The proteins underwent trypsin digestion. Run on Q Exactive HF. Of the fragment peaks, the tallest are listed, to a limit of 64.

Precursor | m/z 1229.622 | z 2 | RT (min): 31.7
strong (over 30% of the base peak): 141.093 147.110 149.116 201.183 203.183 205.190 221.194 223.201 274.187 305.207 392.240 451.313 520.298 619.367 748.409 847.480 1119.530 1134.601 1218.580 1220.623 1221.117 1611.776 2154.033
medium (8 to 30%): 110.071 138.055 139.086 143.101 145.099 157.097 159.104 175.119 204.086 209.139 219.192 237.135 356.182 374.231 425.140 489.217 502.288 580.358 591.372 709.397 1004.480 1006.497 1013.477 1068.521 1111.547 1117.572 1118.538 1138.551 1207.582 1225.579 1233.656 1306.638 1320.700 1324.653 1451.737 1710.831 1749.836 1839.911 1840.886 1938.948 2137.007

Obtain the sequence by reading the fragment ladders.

At charge 2+, a precursor m/z of 1229.622 gives a neutral mass of 2457.229 Da.

Take water plus a proton (19.018) as the start and read the y series from the C-terminus:
y1 451.313: +432.295 = K(+304.21)
y2 580.358: +129.045 = E
y3 709.397: +129.039 = E
y? 1134.601: +425.204 = a stretch that the mass alone does not identify
y? 1233.656: +99.055 = V
y? 1320.700: +87.044 = S
y? 1451.737: +131.037 = M
y? 1611.776: +160.039 = C(+57.02)
y? 1710.831: +99.055 = V
y? 1938.948: +228.117 = a gap consistent with D + L/I, or E + V
What remains between the final y ion and the whole peptide (MH+)? 519.29 = a gap consistent with N + T, or Q + S, after taking off the terminal +304.21

b ions read from the N-terminal end; the starting point is a proton (1.007):
b1 392.240: +391.233 = S with the terminal +304.21
b2 520.298: +128.058 = Q
b3 619.367: +99.069 = V
b4 748.409: +129.042 = E
b5 847.480: +99.071 = V
b7 1138.551: +291.071 = a gap consistent with C(+57.02) + M
b8 1225.579: +87.028 = S
b9 1324.653: +99.074 = V
b? 1749.836: +425.183 = a stretch that the mass alone does not identify
From the last b ion to the whole peptide (MH+, less water): 690.39 = a stretch that the mass alone does not identify

So far the sequence reads [+304.2054]-SQVEVC[+57.0215]MSV(425.183 Da)EEK[+304.2054], with masses in place of the unread parts.

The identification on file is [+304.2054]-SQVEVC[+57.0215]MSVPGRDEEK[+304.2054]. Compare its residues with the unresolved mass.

Gap 425.183 -> PGRD (425.202)
Peptide mass: 2457.245 Da (calculated).

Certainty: 99%
Ion assignments: [(392.240, "b1"), (451.313, "y1"), (502.288, "b2-H2O"), (520.298, "b2"), (580.358, "y2"), (591.372, "a3"), (619.367, "b3"), (709.397, "y3"), (748.409, "b4"), (847.480, "b5"), (1004.480, "b15 2+"), (1117.572, "y7-NH3"), (1134.601, "y7"), (1138.551, "b7"), (1207.582, "b8-H2O"), (1220.623, "precursor-H2O 2+"), (1221.117, "precursor-NH3 2+"), (1225.579, "b8"), (1233.656, "y8"), (1306.638, "b9-H2O"), (1320.700, "y9"), (1324.653, "b9"), (1451.737, "y10"), (1611.776, "y11"), (1710.831, "y12"), (1749.836, "b13"), (1938.948, "y14")]